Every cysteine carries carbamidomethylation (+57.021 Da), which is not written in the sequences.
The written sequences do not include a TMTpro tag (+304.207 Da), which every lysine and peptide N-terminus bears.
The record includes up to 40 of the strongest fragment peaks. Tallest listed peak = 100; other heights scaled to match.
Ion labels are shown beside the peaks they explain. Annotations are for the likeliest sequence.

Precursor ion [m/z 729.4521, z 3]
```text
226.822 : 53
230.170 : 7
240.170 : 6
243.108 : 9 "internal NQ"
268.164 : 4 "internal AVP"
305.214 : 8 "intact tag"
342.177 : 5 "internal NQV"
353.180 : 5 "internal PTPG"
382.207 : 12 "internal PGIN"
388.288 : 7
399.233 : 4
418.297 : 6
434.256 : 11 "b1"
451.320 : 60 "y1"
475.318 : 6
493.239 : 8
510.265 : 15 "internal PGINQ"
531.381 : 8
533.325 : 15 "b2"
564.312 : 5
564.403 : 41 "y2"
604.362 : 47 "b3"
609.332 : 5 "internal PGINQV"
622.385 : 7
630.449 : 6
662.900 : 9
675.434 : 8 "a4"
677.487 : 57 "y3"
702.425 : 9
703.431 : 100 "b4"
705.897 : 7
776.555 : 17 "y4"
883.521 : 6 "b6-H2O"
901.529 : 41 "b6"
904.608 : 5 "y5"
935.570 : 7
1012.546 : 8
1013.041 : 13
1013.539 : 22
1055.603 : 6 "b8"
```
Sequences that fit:
1. EVAVPTPGINQVLIK | 99%
Mods: only the fixed ones
Calculated mass: 2185.3331 Da
Backbone bonds with an ion: 11 of 14
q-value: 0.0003
Order taken from the database: P5-T6, P7-G8, I9-N10

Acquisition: The proteins were cleaved with trypsin. Instrument for these spectra: Orbitrap Fusion Lumos.